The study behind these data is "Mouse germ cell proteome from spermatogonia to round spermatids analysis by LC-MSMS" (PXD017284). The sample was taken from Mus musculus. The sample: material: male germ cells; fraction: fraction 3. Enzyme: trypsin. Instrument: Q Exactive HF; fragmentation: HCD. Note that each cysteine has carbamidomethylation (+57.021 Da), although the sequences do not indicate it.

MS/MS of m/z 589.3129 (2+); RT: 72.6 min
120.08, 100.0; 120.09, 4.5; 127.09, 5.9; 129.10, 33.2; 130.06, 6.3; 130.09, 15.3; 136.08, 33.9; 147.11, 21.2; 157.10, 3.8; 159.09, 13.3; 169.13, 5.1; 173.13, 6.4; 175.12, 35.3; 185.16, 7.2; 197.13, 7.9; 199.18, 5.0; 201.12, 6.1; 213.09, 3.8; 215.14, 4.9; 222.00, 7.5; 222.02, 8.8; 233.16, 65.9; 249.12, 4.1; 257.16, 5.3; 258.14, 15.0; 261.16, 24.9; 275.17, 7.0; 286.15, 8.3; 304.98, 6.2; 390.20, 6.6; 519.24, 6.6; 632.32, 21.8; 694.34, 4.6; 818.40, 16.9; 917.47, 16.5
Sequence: FIVWLEDQK (confident, 99%)
PTMs: none | Calculated mass: 1176.6179 Da | Matched intensity: 69% | Bond coverage: 7 of 8 | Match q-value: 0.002 | From protein: RNA transcription, translation and transport factor protein (RTRAF, Q9CQE8) | Location: 28-36 | Protein's organism: Mus musculus | Neutral mass: 1176.611 Da
Peaks accounted for:
  120.08 imm F
  233.16 a2
  129.10 y1-18
  261.16 b2
  632.32 y5
  147.11 y1
  818.40 y6
  917.47 y7
  130.09 y1-17
  258.14 y2-17
  159.09 imm W
  286.15 int(VW)
  275.17 y2
  519.24 y4
  390.20 y3
  257.16 y2-18